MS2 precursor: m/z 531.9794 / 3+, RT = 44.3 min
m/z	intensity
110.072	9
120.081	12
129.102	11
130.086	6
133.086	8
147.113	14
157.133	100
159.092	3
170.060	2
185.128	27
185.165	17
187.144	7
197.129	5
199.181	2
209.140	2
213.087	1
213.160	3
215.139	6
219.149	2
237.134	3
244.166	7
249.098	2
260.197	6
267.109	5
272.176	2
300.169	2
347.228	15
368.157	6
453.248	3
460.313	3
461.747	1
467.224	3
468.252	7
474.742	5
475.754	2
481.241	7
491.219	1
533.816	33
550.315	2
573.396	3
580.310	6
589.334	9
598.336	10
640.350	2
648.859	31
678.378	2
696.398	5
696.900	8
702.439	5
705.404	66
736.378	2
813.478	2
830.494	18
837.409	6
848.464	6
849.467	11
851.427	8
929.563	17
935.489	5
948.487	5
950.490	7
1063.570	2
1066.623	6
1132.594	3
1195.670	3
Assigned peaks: {"a2": 157.133, "y12(2+)": 705.404, "y9(2+)": 533.816, "y11(2+)": 648.859, "b2": 185.128, "y7": 830.494, "y8": 929.563, "y3": 347.228, "y1": 147.113, "y1-H2O": 129.102, "y10(2+)": 598.336, "imm. H": 110.072, "y10-H2O(2+)": 589.334, "y12-H2O(2+)+i": 696.900, "int. IT-CO": 187.144, "int. ITEH": 481.241, "int. TEH": 368.157, "y9": 1066.623, "int. IT": 215.139, "y1-NH3": 130.086, "y2": 260.197, "y12-H2O(2+)": 696.398, "int. EH": 267.109, "int. IT-H2O": 197.129, "y6": 702.439, "y4": 460.313, "y5": 573.396, "int. HV": 237.134, "int. TEHV": 467.224, "y10": 1195.670, "y7-NH3": 813.478, "y11-NH3(2+)": 640.350, "int. EH-H2O": 249.098, "int. HV-CO": 209.140}
Possible sequences: {"AIITEHVQELLSLK": "99%"}
Modified residues: none; Mass error: +1.6 ppm; Explained intensity: 76%; From protein: Prolyl-tRNA synthetase (NEZAVI_LOCUS3256, A0A9P0H018); Residues: 906-919; Neutral mass: 1592.916 Da; Order not fixed by the main ion series: A1-I2

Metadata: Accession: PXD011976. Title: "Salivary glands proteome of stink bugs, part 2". This one is from Nezara viridula. Sample conditions: material: salivary glands; sex and stage: mature female; extract: soluble protein extract, trypsin digest. Digestion enzyme: trypsin. Measured on Q Exactive Plus.